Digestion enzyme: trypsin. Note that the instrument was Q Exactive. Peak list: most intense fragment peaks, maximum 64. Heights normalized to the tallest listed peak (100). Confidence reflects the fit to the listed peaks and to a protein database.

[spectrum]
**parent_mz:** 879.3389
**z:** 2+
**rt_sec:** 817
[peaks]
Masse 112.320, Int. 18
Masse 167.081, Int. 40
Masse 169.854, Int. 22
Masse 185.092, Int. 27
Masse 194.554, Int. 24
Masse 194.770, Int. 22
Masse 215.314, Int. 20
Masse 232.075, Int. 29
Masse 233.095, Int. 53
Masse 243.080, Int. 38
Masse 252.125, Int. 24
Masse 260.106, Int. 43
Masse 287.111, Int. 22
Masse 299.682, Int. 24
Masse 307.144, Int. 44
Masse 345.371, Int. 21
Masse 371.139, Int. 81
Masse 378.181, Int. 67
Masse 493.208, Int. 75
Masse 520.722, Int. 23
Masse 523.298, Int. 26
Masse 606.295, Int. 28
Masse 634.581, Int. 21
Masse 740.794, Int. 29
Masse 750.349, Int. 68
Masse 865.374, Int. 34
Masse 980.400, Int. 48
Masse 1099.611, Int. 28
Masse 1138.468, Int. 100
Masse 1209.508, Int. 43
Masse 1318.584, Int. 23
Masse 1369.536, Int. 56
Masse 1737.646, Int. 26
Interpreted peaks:
- 307.144: y2
- 378.181: y3
- 493.208: y4
- 606.295: y5
- 750.349: y7
- 865.374: y8
- 980.400: y9
- 1138.468: y11
- 1209.508: y12
- 1369.536: y13
- 740.794: y14-NH3++
- 243.080: b2-H2O
- 371.139: b3-H2O
- 233.095: a2
- 232.075: internal C(+57.02)A
- 260.106: internal MQ
Likeliest peptide: EMQC(+57.02)AGTDDGSIDAC(+57.02)K, 0.99
Modified residues: carbamidomethylation on C4 and carbamidomethylation on C15; Monoisotopic mass: 1756.6702 Da; Intensity explained: 67%; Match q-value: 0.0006; Precursor neutral mass: 1756.663 Da; Order not shown by the fragments: E1-Q3, G6-T7, G10-S11, C15-K16